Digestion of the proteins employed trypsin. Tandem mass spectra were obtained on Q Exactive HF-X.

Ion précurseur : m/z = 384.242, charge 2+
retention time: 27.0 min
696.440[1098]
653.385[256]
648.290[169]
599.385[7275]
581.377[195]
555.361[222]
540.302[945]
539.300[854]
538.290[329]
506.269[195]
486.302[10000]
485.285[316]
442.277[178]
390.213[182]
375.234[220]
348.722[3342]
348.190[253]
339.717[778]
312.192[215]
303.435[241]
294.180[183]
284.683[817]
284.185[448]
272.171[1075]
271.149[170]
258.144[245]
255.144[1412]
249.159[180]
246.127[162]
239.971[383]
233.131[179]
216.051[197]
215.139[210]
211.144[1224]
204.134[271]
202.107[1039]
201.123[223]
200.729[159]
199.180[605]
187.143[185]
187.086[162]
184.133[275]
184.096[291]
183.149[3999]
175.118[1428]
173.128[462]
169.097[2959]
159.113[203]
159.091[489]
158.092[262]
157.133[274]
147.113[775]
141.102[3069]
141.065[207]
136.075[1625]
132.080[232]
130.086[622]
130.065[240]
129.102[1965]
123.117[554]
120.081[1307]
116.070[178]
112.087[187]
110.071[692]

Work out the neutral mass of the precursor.
Using (m/z − 1.00728) × 2, the mass is 766.469 Da.

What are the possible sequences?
{"APITLPR": "very high, 98%"}

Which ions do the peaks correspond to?
112.087 imm(R-NH3) | 141.102 a2 | 158.092 y1-NH3 | 169.097 b2 | 175.118 y1 | 183.149 int(PI-CO) | 187.143 int(IT-CO) | 211.144 int(PI) | 215.139 int(IT) | 255.144 y2-NH3 | 272.171 y2 | 294.180 int(PIT-H2O) | 312.192 int(PIT) | 339.717 y6-H2O 2+ | 348.722 y6 2+ | 375.234 precursor-H2O 2+ | 486.302 y4 | 581.377 y5-H2O | 599.385 y5 | 696.440 y6

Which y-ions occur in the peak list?
y1, y2, y4, y5 and y6.

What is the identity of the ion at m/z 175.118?
The signal at m/z 175.118 is annotated y1: the last residue (R), charge 1+.

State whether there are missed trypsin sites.
None present.